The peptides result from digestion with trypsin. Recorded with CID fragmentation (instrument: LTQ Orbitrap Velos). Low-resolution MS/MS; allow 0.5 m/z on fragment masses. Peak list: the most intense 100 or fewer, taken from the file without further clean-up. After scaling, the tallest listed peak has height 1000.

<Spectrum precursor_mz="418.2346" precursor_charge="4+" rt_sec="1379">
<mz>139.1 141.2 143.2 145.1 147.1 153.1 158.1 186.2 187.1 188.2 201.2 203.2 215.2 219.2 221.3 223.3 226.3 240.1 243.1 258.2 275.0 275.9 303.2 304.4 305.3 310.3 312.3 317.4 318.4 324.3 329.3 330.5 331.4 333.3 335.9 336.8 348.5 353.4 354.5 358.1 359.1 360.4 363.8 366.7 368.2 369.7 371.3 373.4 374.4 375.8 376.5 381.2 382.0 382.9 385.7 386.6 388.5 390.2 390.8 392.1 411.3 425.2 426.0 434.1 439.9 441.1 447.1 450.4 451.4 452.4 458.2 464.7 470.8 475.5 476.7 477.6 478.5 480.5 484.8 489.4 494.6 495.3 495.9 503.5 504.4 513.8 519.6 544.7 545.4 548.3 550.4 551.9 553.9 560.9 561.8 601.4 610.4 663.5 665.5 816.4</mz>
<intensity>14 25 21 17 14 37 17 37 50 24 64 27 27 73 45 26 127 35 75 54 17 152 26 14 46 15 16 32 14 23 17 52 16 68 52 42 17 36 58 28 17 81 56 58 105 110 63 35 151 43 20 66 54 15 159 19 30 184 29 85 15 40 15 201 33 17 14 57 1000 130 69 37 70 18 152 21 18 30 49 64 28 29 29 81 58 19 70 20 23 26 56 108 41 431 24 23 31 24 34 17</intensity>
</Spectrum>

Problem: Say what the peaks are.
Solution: 451.4 -> y1 +K(itraq8), 226.3 -> y1(2+), 550.4 -> y2 +V, 275.9 -> y2(2+), 665.5 -> y3 +D, 434.1 -> y6(3+) +SDK(itraq8), 476.7 -> y7(3+) +Q, 243.1 -> b2 +(ac)-AE, 371.3 -> b3 +Q, 458.2 -> b4 +S, 503.5 -> b6(2+) +DK(itraq8), 560.9 -> b7(2+) +D, 551.9 -> b7-H2O(2+), 215.2 -> a2, 452.4 -> y1 M+1

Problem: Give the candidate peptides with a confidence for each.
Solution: (ac)-AEQSDK(itraq8)DVK(itraq8) (almost certain, 99%)

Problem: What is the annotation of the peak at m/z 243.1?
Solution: The peak at m/z 243.1 is b2: the first 2 residues (AE), charge 1+.

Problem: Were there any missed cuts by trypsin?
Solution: Number missed: 1, directly after K6.

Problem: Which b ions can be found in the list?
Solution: b2, b3, b4, b6 and b7.

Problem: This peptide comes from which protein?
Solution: Cytochrome b5 (Cyb5a, P00173, Rattus norvegicus), residues 2 to 10 (other genes whose proteins hold it: 1).